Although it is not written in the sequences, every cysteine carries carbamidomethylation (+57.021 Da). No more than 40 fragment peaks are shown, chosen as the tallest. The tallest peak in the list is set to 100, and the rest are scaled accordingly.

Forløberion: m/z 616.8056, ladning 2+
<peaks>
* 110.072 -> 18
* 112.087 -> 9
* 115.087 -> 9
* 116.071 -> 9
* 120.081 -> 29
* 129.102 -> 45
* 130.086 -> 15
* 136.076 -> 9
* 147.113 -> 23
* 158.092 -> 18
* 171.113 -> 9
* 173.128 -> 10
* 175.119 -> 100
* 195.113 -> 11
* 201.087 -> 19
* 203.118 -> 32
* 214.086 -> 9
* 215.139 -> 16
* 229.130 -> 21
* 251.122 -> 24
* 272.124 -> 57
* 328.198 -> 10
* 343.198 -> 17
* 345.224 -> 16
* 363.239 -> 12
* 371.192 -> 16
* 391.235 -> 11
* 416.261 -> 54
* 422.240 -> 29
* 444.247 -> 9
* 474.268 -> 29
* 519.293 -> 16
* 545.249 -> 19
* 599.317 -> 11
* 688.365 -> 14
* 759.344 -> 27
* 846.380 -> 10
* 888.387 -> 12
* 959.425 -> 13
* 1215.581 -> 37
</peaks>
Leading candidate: RLCDVDEAVR (almost certain)
Modifications: only the fixed ones | Formula: C49H85N17O18S | Error: -1.0 ppm | Matched intensity: 31% | Bonds covered: 5 of 9 | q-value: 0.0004 | Order taken from the database: R1-D4, V5-D6
Assigned peaks: 175.12 = y1; 474.27 = y4; 759.34 = b6; 545.25 = b4; 158.09 = y1-NH3; 345.22 = y3; 688.37 = y6; 959.43 = b8; 888.39 = b7; 328.20 = y3-NH3; 112.09 = Imm-R-NH3

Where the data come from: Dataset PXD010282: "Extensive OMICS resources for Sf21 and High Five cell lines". The study's record names Spodoptera frugiperda and Trichoplusia ni. The sample: strain: Sf21; material: cells; extract: tryptic peptides, high pH reversed-phase prefractionated; method: MaxQuant Andromeda peak list, HCD FTMS. Protein cleavage by trypsin. Peaks come from MaxQuant's processed lists, in which most multiply charged fragments are given as 1+.